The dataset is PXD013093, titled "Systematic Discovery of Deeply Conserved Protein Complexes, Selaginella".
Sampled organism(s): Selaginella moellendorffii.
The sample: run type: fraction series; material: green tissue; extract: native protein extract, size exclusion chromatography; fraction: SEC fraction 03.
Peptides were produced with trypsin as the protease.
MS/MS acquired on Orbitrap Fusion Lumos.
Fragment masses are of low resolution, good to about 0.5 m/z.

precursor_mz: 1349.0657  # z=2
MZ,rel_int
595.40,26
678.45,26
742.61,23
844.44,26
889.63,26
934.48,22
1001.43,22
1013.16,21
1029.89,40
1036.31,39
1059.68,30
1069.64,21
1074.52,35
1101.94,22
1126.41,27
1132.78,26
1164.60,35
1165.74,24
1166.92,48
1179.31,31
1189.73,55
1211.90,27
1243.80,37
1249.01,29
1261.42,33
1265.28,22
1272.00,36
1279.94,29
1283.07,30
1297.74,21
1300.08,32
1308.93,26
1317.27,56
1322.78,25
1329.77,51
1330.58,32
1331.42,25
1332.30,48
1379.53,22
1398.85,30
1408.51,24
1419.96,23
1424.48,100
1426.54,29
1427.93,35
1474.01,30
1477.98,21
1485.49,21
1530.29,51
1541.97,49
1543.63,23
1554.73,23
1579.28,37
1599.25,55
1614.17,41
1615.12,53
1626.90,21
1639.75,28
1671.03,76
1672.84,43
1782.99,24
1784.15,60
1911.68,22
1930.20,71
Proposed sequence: ADEILDEELGADFDGM[Oxidation]AFM[Oxidation]FGEDK
Chance of being right: 90%
PTMs: oxidation on M16 and oxidation on M19 | Intensity explained: 14% | Bonds covered: 8 of 23 | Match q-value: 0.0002 | Observed mass: 2696.117 Da
Ion assignments: 1541.97 -> y13; 1272.00 -> b12; 1164.60 -> y10; 1279.94 -> y11; 1126.41 -> y20-H2O++; 889.63 -> y7; 595.40 -> y5; 1165.74 -> y10 isotope; 1782.99 -> y16; 742.61 -> y6